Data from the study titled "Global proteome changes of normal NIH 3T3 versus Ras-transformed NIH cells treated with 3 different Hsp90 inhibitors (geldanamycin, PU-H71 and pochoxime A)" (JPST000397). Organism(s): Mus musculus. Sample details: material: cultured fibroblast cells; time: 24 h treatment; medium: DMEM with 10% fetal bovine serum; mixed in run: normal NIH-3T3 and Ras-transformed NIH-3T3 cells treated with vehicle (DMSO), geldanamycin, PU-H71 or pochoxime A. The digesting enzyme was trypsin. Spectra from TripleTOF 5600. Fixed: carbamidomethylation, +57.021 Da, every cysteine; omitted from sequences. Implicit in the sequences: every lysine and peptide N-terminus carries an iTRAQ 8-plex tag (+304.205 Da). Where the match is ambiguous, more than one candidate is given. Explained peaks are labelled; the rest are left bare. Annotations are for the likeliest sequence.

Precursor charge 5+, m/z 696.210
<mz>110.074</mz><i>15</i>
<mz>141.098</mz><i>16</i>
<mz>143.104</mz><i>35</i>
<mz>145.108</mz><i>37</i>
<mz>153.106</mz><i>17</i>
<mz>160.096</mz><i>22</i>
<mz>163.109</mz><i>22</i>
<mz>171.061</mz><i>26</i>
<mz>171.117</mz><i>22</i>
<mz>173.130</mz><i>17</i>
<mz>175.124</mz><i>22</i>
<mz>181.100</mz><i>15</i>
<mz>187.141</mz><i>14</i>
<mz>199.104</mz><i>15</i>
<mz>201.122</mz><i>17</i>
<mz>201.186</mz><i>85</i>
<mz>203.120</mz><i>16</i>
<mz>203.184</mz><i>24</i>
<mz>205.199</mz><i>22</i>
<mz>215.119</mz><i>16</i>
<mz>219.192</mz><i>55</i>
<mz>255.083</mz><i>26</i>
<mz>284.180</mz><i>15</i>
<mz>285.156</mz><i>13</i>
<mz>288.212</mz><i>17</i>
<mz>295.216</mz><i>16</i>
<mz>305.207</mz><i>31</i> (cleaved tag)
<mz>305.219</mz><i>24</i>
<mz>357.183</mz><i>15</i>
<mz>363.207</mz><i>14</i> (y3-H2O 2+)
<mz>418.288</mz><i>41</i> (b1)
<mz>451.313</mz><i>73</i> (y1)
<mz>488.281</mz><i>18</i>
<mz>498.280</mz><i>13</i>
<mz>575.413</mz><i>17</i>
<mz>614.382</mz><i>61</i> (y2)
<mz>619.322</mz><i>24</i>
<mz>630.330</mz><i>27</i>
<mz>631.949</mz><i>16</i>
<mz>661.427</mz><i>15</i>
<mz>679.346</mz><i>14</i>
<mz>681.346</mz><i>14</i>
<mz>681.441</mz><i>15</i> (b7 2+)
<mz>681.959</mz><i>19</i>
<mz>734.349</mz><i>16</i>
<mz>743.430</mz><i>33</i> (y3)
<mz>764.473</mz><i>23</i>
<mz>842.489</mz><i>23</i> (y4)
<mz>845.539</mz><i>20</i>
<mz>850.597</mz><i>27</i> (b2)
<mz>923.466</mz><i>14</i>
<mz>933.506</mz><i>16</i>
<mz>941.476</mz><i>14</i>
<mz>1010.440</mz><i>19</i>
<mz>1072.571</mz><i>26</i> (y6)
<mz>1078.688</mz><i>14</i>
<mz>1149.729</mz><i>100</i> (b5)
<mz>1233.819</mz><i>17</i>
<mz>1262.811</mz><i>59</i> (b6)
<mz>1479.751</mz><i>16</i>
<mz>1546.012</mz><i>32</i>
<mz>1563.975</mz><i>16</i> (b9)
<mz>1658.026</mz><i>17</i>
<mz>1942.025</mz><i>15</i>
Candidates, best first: {"LKLGEIVTTIPTIGFNVETVEYK": "90%"}
Formula: C140[13C]21H266N35[15N]3O45; Calculated mass: 3476.0310 Da; Share of listed intensity explained: 33%; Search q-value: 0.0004; Measured neutral mass: 3476.014 Da; Residues whose order the peaks leave open: L3-E5, I10-V17, E18-T19